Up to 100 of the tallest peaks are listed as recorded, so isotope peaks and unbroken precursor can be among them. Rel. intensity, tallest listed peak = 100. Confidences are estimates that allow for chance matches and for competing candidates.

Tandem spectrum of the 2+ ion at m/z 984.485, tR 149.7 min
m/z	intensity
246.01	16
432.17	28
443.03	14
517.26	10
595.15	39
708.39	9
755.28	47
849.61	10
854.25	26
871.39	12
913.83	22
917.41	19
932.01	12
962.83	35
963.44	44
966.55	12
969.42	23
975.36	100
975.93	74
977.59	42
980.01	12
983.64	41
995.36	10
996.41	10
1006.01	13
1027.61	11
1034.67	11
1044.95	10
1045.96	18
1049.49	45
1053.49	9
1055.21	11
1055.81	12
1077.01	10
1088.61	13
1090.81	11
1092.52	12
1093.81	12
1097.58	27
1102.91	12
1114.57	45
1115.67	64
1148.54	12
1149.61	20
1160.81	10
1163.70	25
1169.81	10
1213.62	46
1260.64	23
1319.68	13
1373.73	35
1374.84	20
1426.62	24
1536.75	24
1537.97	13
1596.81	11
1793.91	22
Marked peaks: 246.01 [y2 +AR], 432.17 [y4 +DA], 595.15 [y5 +Y], 708.39 [y6 +I], 871.39 [y7 +Y], 1114.57 [y9 +DQ], 1213.62 [y10 +V], 1426.62 [y12 +NV], 443.03 [b4], 755.28 [b7 +VNV], 969.42 [b9 +VD], 1097.58 [b10 +Q], 1260.64 [b11 +Y], 1373.73 [b12 +I], 1536.75 [b13 +Y], 1793.91 [b16 +DAA], 854.25 [b8 or y7-NH3], 975.36 [precursor-H2O++], 1374.84 [b12 iso1]
Candidates: {"VVDEVNVVDQYIYDAAR": "very strong"}
Intensity explained: 44% | Backbone bonds with an ion: 11 of 16 | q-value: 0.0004 | Source protein: DUF4878 domain-containing protein (dsmv_2698, S7UY67) | Neutral mass: 1966.955 Da

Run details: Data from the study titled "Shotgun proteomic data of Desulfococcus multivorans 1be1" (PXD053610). The analysed material came from Desulfococcus multivorans DSM 2059. The digest was prepared with trypsin. Instrument for these spectra: Bruker Daltonics amaZon series. Fragment tolerance: 0.5 m/z.